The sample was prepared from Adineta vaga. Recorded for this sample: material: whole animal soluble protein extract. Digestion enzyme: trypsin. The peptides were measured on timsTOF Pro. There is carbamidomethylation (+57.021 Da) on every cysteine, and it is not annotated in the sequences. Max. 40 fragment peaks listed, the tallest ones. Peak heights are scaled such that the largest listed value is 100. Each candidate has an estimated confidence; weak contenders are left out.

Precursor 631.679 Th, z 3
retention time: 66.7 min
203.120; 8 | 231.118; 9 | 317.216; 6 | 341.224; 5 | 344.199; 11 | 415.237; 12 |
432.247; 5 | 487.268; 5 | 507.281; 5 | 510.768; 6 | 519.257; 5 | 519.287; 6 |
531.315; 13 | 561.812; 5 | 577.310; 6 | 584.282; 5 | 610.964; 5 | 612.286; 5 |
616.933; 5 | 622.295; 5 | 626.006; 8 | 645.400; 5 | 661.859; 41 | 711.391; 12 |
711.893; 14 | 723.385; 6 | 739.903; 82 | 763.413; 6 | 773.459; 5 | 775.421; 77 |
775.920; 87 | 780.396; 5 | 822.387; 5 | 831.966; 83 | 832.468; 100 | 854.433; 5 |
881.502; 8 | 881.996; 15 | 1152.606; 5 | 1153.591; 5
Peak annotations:
317.216  y3 +LGK
432.247  y4 +D
531.315  y5 +V
519.287  y9^2
1152.606  y10 +D
661.859  y12^2 +GI
711.391  y13^2 +V
739.903  y14^2 +G
775.421  y15^2 +A
831.966  y16^2 +L
881.502  y17^2 +V
231.118  b2 +MV
344.199  b3 +L
415.237  b4 +A
510.768  y9-NH3^2
780.396  b15-NH3^2
203.120  a2
626.006  precursor-NH3^3
711.893  y13^2 M+1
775.920  y15^2 M+1
832.468  y16^2 M+1
881.996  y17^2 M+1
Candidate: MVLAGVGIDHQQLVDLGK
Confidence in the match: 0.99
Alternative assignments: n/a
Chemical formula: C83H141N23O25S
Calculated mass: 1892.0190 Da
Intensity explained: 87%
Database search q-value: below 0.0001
Precursor neutral mass: 1892.015 Da